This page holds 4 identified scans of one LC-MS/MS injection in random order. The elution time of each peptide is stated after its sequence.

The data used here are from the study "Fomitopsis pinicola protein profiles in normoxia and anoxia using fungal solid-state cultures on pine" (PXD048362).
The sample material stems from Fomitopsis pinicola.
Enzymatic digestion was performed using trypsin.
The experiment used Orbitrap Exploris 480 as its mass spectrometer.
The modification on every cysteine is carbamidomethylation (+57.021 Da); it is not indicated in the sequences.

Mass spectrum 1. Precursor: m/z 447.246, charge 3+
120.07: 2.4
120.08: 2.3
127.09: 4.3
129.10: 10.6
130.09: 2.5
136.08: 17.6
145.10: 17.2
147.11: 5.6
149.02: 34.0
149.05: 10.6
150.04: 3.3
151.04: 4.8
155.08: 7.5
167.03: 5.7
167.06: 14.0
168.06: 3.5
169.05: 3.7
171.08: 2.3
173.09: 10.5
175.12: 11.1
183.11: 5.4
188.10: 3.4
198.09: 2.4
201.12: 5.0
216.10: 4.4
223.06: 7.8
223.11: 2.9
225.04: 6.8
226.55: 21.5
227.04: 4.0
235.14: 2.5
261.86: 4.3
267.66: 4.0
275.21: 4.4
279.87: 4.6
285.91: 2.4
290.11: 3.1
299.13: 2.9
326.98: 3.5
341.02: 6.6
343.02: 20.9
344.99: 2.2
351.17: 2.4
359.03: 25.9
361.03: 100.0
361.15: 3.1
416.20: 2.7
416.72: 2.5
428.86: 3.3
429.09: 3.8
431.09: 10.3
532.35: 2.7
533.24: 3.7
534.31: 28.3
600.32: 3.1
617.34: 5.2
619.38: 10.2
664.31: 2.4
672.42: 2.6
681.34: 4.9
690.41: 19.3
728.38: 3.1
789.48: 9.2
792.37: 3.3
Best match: ATAGSYVASGTVKK
Estimated probability: 99%
Also possible: n/a
Labelled peaks: [(690.41, "y_7"), (136.08, "immonium Y"), (145.10, "a_2"), (129.10, "y_1-H2O"), (173.09, "b_2"), (619.38, "y_6"), (789.48, "y_8"), (155.08, "b_2-H2O"), (147.11, "y_1"), (275.21, "y_2"), (216.10, "AGS internal"), (533.24, "b_6-H2O"), (532.35, "y_5"), (130.09, "y_1-NH3"), (198.09, "AGS-H2O internal")]
Elution time: 15.2 minutes

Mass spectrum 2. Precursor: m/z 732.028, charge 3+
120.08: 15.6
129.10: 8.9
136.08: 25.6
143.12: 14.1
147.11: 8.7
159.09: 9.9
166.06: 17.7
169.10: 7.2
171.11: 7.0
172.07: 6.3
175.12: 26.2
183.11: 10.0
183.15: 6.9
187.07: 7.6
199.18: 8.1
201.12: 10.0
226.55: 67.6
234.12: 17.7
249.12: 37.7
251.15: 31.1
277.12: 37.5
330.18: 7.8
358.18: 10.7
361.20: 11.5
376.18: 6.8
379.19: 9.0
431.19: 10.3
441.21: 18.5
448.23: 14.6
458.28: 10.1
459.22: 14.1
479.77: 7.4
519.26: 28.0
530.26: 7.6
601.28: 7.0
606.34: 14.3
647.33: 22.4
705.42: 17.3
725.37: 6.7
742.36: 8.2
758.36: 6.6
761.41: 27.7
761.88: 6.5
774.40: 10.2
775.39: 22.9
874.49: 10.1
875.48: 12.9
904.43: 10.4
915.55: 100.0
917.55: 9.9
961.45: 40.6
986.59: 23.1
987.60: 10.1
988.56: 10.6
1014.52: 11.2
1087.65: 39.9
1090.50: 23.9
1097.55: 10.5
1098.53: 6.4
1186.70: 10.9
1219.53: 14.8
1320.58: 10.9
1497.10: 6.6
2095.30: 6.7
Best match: IHPIWNLTEEGEQQASWR
Estimated probability: 99%
Also possible: n/a
Labelled peaks: [(961.45, "y_8"), (251.15, "b_2"), (519.26, "y_4"), (761.41, "b_6"), (175.12, "y_1"), (1090.50, "y_9"), (775.39, "y_6"), (647.33, "y_5"), (1219.53, "y_10"), (448.23, "y_3"), (361.20, "y_2"), (1320.58, "y_11"), (904.43, "y_7"), (874.49, "b_7"), (159.09, "immonium W"), (379.19, "y_6-H2O++"), (758.36, "y_6-NH3")]
Probable co-eluting peptide: EFVTAPIVGTTSLK (2+, m/z 731.91): y_1 147.11, b_2 277.12, b_3 376.18, y_6 606.34, y_7 705.42, y_9 915.55, y_10 986.59
Elution time: 67.3 minutes

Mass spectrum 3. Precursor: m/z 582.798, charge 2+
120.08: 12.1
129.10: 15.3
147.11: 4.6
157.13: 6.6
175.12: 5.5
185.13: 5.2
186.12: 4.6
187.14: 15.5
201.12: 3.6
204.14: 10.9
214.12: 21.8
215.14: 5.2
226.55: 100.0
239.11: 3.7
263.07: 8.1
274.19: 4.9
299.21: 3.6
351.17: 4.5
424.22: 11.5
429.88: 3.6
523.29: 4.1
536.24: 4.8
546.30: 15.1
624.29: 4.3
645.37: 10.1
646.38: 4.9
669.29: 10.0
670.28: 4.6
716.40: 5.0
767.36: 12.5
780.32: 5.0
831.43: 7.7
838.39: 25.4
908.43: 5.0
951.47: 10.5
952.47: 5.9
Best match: GGVLADEVGYGK
Estimated probability: 99%
Also possible: n/a
Labelled peaks: [(838.39, "y_8"), (214.12, "b_3"), (129.10, "y_1-H2O"), (767.36, "y_7"), (424.22, "y_4"), (204.14, "y_2"), (951.47, "y_9"), (147.11, "y_1"), (186.12, "a_3"), (523.29, "y_5")]
Elution time: 41.4 minutes

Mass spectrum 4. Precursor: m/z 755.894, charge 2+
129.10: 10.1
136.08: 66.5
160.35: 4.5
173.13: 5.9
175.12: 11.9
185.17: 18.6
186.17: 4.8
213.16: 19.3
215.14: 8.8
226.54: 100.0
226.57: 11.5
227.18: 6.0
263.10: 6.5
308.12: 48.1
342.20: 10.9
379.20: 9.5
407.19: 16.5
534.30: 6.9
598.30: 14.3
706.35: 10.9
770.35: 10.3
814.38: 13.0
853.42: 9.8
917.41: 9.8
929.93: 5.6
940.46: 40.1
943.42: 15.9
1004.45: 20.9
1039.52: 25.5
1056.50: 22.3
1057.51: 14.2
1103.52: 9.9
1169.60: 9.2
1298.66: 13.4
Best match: LVEILESEPYYR
Estimated probability: 99%
Also possible: n/a
Labelled peaks: [(136.08, "immonium Y"), (1056.50, "y_8"), (213.16, "b_2"), (185.17, "a_2"), (943.42, "y_7"), (598.30, "y_4"), (814.38, "y_6"), (175.12, "y_1"), (342.20, "b_3"), (1169.60, "y_9")]
Probable co-eluting peptide: SGYVVSFGDM[Oxidation]LYR (2+, m/z 755.36): b_3 308.12, b_4 407.19, y_6 770.35, y_8 1004.45, y_9 1103.52
Elution time: 69.8 minutes